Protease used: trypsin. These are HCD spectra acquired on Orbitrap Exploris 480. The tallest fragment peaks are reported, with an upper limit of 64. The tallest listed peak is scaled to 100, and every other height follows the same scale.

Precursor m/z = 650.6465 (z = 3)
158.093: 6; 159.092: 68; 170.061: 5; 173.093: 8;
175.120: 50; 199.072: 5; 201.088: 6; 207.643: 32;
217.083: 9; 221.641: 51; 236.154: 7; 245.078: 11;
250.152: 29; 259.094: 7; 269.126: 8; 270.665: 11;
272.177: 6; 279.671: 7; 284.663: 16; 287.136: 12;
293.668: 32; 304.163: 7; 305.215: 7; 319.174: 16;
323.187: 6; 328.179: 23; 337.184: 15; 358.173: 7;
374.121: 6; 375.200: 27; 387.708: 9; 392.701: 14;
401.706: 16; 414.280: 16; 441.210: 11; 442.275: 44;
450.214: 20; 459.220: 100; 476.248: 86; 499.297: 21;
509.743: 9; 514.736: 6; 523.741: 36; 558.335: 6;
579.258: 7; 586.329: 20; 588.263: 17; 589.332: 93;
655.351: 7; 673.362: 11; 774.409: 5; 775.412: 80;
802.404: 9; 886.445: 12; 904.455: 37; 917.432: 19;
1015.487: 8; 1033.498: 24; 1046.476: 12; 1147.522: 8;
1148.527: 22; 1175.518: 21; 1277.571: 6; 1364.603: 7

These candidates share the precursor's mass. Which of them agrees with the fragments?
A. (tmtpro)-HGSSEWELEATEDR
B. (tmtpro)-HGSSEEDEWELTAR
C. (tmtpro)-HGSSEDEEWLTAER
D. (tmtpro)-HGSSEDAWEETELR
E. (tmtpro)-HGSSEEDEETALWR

Option C, (tmtpro)-HGSSEDEEWLTAER.

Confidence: very strong
Annotation: 175.120 is y1, 304.163 is y2, 375.200 is y3, 476.248 is y4, 589.332 is y5, 775.412 is y6, 904.455 is y7, 1033.498 is y8, 1148.527 is y9, 1277.571 is y10, 1364.603 is y11, 442.275 is b1, 221.641 is b1^2, 499.297 is b2, 250.152 is b2^2, 586.329 is b3, 293.668 is b3^2, 673.362 is b4, 337.184 is b4^2, 802.404 is b5, 401.706 is b5^2, 917.432 is b6, 459.220 is b6^2, 1046.476 is b7, 523.741 is b7^2, 1175.518 is b8, 588.263 is b8^2, 158.093 is y1-NH3, 287.136 is y2-NH3, 358.173 is y3-NH3, 886.445 is y7-H2O, 1015.487 is y8-H2O, 284.663 is b3-H2O^2, 655.351 is b4-H2O, 328.179 is b4-H2O^2, 392.701 is b5-H2O^2, 450.214 is b6-H2O^2, 514.736 is b7-H2O^2, 579.258 is b8-H2O^2, 414.280 is a1, 558.335 is a3, 774.409 is a5, 1147.522 is a8, 173.093 is int(TA), 199.072 is int(SE-H2O), 201.088 is int(AE), 217.083 is int(SE), 245.078 is int(ED), 259.094 is int(EE), 374.121 is int(EDE), 159.092 is imm(W), 305.215 is tag ion